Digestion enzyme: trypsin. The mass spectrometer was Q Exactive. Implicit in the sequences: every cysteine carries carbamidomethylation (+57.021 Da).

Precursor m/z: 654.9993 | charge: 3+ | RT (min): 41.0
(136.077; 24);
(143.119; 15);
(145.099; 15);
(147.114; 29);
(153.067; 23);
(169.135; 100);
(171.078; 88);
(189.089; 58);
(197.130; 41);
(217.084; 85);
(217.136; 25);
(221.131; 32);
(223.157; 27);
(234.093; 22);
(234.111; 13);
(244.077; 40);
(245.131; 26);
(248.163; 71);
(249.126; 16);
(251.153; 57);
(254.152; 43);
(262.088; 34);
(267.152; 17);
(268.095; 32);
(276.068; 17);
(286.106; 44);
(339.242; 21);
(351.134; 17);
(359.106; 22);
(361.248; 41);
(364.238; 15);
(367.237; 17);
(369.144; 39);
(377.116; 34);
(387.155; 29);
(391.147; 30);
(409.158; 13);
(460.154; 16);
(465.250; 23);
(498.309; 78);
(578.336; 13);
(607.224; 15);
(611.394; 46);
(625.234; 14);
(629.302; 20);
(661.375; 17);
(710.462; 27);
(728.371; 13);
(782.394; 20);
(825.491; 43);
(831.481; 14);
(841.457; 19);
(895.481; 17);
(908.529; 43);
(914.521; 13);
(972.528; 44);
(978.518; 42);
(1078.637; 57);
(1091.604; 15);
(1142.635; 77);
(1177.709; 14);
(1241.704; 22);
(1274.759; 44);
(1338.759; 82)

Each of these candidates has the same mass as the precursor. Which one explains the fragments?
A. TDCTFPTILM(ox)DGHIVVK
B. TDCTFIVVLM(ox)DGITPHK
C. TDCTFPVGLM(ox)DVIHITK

The answer is C, TDCTFPVGLM(ox)DVIHITK.

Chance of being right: 0.90
Fragment ions: {"b2": 217.08, "y12": 1338.76, "y4": 498.31, "y10": 1142.64, "y2": 248.16, "a2": 189.09, "y10-64": 1078.64, "y5": 611.39, "y12-64": 1274.76, "y8": 972.53, "internal-PVG": 254.15, "y7": 825.49, "y8-64": 908.53, "y3": 361.25, "b3": 377.12, "internal-CTF-18": 391.15, "y1": 147.11, "y6": 710.46, "internal-DVIH": 465.25, "y11": 1241.70, "b3-18": 359.11, "internal-PVGLM(ox)D": 629.30, "y12-17(2+)": 661.38, "internal-PVGL": 367.24, "b4-18": 460.15, "b5-18": 607.22, "internal-IHI": 364.24, "b5": 625.23, "y11-64": 1177.71, "internal-CTF": 409.16}